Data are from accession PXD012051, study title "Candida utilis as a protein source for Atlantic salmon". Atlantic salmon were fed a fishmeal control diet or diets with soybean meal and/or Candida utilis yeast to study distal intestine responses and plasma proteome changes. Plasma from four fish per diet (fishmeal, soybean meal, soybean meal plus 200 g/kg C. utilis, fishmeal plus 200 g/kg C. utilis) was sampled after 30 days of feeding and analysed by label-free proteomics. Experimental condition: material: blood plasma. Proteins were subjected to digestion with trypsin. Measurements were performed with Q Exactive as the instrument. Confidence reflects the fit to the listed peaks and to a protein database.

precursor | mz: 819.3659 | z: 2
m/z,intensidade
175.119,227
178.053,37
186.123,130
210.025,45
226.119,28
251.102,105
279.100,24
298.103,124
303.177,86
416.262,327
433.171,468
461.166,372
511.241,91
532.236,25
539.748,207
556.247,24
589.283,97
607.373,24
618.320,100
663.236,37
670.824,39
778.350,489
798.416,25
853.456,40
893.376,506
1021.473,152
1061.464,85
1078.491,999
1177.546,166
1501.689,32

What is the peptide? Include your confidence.
(pyro)-QADYVGKDC(cam)SDIQR
Posterior probability: 99%

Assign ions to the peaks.
175.119 y(1) | 186.123 internal GK | 298.103 b(3) | 303.177 y(2) | 416.262 y(3) | 433.171 a(4) | 461.166 b(4) | 511.241 y(8)^2+ | 539.748 y(9)^2+ | 589.283 y(10)^2+ | 618.320 y(5) | 670.824 y(11)^2+ | 778.350 y(6) | 893.376 y(7) | 1021.473 y(8) | 1061.464 y(9)-17 | 1078.491 y(9)